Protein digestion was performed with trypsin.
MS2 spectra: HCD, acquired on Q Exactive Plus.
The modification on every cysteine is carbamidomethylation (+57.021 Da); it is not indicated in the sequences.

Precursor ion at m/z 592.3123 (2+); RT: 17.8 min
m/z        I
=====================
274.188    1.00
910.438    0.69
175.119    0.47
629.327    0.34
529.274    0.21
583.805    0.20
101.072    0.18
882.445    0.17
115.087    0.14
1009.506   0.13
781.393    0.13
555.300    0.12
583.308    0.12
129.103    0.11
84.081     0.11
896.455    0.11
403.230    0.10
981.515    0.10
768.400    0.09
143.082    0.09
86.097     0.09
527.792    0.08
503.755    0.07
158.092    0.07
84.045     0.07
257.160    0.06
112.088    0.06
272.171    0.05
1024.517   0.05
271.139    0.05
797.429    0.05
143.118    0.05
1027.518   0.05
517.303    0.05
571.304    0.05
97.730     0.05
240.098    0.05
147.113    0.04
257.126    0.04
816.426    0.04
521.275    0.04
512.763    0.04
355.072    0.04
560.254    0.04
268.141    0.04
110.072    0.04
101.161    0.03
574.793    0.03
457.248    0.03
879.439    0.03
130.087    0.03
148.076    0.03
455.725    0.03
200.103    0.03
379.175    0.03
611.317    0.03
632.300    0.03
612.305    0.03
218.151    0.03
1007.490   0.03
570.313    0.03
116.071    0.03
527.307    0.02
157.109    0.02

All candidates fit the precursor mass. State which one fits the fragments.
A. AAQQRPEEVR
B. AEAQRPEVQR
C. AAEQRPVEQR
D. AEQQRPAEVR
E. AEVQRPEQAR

Answer: A, AAQQRPEEVR. Match counts for b and y ions: 13 for A, 2 for B, 4 for C, 7 for D and 2 for E.

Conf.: 0.99
Annotated peaks: 274.19: y2; 910.44: b8; 175.12: y1; 629.33: y5; 583.81: precursor-17^2+; 101.07: imm. Q; 882.45: a8; 115.09: a2; 1009.51: b9; 781.39: b7; 555.30: b5; 583.31: precursor-18^2+; 896.46: y7-17; 403.23: y3; 981.52: a9; 768.40: y6-17; 143.08: b2; 158.09: y1-17; 84.05: imm. E-18; 257.16: y2-17; 112.09: imm. R-17; 1024.52: y8-17; 271.14: b3; 257.13: int. QQ; 521.28: y8^2+; 512.76: y8-17^2+; 457.25: y7^2+; 455.73: b8^2+; 200.10: int. AQ; 611.32: y5-18; 612.31: y5-17; 527.31: a5; 157.11: y1-18